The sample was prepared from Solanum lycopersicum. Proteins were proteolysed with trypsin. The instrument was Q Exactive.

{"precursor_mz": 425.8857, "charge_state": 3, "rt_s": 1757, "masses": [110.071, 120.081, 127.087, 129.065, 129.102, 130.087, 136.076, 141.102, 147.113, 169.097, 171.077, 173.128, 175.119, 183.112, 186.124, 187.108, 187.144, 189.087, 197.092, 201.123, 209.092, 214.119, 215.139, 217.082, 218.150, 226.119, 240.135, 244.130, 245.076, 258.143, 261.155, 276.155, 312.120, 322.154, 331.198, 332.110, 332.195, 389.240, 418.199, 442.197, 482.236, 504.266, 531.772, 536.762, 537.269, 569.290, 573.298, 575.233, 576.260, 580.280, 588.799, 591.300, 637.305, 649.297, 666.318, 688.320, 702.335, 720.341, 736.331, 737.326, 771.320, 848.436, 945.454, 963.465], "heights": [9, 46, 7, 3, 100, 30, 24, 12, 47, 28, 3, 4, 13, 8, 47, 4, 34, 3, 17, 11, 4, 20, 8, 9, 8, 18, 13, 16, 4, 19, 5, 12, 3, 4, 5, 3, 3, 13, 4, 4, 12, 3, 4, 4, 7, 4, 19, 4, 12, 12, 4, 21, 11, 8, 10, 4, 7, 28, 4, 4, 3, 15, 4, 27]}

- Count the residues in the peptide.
  Its length is 11 residues.

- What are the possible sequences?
  VNVDKESDLEK, 99%

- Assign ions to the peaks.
  y1-H2O	129.10
a2	186.12
y1	147.11
y1-NH3	130.09
y6	720.34
y8	963.47
y5	591.30
b2	214.12
y2-H2O	258.14
b2-NH3	197.09
internal-DK	244.13
y7	848.44
y3	389.24
y10-NH3^2+	580.28
y2	276.16
y8^2+	482.24
internal-ES	217.08
y6-H2O	702.34
y9^2+	531.77
y8-H2O	945.45
y4	504.27
internal-ES-CO	189.09
internal-ESD	332.11

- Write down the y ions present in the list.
  y1, y2, y3, y4, y5, y6, y7, y8 and y9.

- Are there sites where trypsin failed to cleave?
  Cleavage was missed after K5, for a total of 1.

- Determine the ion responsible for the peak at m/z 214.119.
  At m/z 214.119: b2, corresponding to the first 2 residues (VN), charge 1+.